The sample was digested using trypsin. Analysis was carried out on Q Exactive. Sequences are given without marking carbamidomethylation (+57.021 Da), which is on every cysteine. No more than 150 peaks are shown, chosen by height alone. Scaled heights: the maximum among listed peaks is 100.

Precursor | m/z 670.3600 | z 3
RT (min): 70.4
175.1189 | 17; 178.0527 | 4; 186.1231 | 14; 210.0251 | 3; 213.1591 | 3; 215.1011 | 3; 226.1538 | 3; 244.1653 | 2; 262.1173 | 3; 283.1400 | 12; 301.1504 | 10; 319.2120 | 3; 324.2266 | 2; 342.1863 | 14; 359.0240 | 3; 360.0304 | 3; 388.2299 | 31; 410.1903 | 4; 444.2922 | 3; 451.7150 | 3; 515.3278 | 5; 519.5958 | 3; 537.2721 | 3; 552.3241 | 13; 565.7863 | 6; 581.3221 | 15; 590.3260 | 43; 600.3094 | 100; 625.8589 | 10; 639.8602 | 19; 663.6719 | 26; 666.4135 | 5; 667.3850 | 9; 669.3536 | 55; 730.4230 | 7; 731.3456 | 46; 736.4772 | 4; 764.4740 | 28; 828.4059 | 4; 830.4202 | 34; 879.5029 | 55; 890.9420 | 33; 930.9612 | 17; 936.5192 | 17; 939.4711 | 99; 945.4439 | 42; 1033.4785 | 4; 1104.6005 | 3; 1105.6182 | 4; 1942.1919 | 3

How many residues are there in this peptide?
The peptide has 18 residues.

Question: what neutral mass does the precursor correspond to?
Neutral mass: 2008.058 Da; formula: (m/z − 1.00728) × 3.

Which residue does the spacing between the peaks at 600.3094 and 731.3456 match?
A difference of 131.0362 is observed; it matches methionine (M), residue mass 131.0405.

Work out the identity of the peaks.
175.1189 is y1, 388.2299 is y3, 600.3094 is y5, 731.3456 is y6, 830.4202 is y7, 945.4439 is y8, 537.2721 is y9²⁺, 565.7863 is y10²⁺, 342.1863 is b3, 552.3241 is b5, 764.4740 is b7, 879.5029 is b8, 936.5192 is b9, 590.3260 is b11²⁺, 639.8602 is b12²⁺, 581.3221 is b11-H2O²⁺, 736.4772 is a7, 186.1231 is int. GK, 213.1591 is int. LV, 215.1011 is int. VD, 301.1504 is int. DGK, 324.2266 is int. PIL

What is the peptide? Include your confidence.
1. ANRPILVDGKDVMPDVNR - near certain